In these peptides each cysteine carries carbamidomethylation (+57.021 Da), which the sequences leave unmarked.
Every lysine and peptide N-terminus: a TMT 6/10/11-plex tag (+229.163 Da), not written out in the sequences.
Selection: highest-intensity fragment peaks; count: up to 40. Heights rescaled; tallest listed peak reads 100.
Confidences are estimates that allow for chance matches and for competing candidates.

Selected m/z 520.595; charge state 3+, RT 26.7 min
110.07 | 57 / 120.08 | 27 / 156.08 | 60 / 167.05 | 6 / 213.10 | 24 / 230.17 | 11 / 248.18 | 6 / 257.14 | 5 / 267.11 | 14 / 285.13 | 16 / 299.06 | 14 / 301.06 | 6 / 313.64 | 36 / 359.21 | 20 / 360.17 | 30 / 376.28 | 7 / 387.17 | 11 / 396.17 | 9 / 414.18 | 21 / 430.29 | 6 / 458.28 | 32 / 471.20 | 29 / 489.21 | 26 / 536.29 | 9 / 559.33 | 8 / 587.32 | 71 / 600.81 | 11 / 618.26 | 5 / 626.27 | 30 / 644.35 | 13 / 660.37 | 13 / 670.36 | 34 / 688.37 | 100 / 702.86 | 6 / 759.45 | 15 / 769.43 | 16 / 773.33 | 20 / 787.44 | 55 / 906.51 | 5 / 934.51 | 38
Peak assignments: y1 = 156.08, y2 = 213.10, y3 = 360.17, y4 = 489.21, y5 = 626.27, y5^2+ = 313.64, y6 = 773.33, y6^2+ = 387.17, b1 = 359.21, b2 = 458.28, b3 = 587.32, b4 = 688.37, b5 = 787.44, b6 = 934.51, b7^2+ = 536.29, b8^2+ = 600.81, b10^2+ = 702.86, y4-H2O = 471.20, b4-H2O = 670.36, b5-H2O = 769.43, a2 = 430.29, a3 = 559.33, a4 = 660.37, a5 = 759.45, a6 = 906.51, int(FH-CO) = 257.14, int(HE) = 267.11, int(FH) = 285.13, int(FHE-H2O) = 396.17, int(FHE) = 414.18, immonium H = 110.07, immonium F = 120.08, cleaved tag = 230.17
Hits:
#1 EVETVFHEFGH 99%
Bonds covered: 10 of 10

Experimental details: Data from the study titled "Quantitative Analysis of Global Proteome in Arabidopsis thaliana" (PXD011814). Species: Arabidopsis thaliana. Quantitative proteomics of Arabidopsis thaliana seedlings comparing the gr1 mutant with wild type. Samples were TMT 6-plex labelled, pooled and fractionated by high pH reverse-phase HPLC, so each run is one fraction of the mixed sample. Experimental condition: material: seedling. The protease used was trypsin. The spectra come from Q Exactive, and fragmentation was by HCD.